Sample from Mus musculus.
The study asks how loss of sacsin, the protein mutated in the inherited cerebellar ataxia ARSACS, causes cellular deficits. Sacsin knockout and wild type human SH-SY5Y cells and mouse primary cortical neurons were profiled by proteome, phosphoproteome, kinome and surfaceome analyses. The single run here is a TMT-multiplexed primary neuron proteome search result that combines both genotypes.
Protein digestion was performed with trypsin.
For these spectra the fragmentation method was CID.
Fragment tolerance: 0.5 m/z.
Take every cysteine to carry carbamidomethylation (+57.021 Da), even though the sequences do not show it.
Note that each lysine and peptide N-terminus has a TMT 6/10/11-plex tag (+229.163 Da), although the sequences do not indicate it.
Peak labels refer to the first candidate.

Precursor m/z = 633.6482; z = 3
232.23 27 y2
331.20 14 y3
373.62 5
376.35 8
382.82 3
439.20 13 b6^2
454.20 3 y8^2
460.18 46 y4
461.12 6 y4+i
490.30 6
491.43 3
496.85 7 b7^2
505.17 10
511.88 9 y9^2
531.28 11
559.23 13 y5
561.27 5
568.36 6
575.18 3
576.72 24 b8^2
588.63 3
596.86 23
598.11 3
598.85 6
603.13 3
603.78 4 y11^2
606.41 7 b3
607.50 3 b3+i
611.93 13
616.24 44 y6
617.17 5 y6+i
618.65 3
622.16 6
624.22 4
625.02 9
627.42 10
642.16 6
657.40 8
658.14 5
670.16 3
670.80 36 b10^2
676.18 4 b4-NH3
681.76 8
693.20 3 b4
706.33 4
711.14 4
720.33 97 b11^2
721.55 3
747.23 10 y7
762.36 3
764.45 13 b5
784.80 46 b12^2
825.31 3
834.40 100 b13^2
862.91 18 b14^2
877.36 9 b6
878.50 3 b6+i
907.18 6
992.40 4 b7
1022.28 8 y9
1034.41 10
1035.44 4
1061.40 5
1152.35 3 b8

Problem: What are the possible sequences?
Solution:
#1 FTQSALDCMGVEVGR | very high, 99%

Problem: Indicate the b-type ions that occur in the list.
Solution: b3, b4, b5, b6, b7, b8, b10, b11, b12, b13 and b14.

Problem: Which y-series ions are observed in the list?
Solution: y2, y3, y4, y5, y6, y7, y8, y9 and y11.

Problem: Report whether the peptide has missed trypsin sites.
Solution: Missed cleavages: none.